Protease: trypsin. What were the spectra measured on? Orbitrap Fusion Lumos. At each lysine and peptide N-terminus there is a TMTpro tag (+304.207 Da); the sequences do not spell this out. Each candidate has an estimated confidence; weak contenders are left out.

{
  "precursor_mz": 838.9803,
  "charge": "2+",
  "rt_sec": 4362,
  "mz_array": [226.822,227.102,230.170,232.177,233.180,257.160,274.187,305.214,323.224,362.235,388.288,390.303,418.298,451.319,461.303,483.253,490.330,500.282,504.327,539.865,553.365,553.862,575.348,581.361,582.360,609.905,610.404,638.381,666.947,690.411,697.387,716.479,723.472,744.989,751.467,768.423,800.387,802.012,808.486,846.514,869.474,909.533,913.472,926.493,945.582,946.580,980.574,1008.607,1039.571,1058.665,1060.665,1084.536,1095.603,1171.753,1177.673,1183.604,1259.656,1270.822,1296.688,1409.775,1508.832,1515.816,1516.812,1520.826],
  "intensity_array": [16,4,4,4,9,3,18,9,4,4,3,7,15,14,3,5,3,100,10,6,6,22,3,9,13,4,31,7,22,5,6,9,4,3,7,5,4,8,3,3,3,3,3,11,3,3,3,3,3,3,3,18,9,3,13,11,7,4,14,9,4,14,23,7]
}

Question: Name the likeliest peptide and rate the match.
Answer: LYGLGTADMK [secure]

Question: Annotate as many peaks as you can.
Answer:
305.214  tag ion
390.303  a1
418.298  b1
451.319  y1
553.365  a2
581.361  b2
582.360  y2
638.381  b3
697.387  y3
723.472  a4
751.467  b4
768.423  y4
808.486  b5
869.474  y5
909.533  b6
926.493  y6
980.574  b7
1039.571  y7
1095.603  b8
1259.656  y9

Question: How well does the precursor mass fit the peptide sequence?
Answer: By calculation the m/z is 838.9805, which means an error of -0.2 ppm.